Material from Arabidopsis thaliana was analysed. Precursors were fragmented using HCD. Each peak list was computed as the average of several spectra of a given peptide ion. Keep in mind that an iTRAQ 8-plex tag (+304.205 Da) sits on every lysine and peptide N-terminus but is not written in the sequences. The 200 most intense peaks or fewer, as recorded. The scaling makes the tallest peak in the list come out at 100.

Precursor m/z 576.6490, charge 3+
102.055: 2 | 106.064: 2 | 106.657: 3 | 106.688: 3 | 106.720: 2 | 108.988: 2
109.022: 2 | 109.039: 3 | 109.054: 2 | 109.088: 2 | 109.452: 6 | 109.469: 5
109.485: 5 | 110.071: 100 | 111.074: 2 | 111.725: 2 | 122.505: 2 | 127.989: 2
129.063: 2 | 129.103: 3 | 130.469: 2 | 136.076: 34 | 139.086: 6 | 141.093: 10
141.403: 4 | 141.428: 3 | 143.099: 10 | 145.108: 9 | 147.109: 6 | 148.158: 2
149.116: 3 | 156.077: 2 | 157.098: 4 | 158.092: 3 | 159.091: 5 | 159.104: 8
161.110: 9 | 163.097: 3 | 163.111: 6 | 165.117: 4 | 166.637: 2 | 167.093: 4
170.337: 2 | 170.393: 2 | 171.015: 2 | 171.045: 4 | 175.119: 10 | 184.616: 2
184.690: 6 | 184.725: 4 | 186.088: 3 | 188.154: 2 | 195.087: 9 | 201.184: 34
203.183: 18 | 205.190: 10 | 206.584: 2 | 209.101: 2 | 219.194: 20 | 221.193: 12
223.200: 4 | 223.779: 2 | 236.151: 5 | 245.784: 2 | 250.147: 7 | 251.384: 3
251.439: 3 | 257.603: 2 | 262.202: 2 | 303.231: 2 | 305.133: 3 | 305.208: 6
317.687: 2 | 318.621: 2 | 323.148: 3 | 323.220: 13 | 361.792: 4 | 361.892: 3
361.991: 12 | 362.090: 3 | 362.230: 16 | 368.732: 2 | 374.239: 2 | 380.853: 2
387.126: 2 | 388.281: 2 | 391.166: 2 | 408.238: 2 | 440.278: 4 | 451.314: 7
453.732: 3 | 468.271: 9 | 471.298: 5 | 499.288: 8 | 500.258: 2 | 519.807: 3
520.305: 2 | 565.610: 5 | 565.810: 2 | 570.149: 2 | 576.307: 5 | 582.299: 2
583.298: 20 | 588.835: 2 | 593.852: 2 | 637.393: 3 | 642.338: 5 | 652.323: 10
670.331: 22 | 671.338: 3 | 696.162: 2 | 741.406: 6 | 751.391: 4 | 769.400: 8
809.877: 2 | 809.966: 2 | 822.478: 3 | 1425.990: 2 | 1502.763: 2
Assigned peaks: imm H (110.071), imm Y (136.076), b3 (670.331), b2 (583.298), b3-H2O (652.323), b1 (468.271), b4 (769.400), y1 (451.314), cleaved tag (305.208), a4 (741.406), a3 (642.338), imm W (159.091), b4-H2O (751.391), a1 (440.278), y2 (637.393), y4 (822.478), b5²⁺ (453.732), internal-HGQ (323.148), b3 iso1 (671.338), imm H iso1 (111.074)
Peptide: YDSVHGQWK 99%
PTMs: only the fixed ones; Elemental formula: C65[13C]14H118N20[15N]2O21; Calculated monoisotopic mass: 1726.9252 Da; Explained intensity: 37%; Order taken from the database: G6-Q7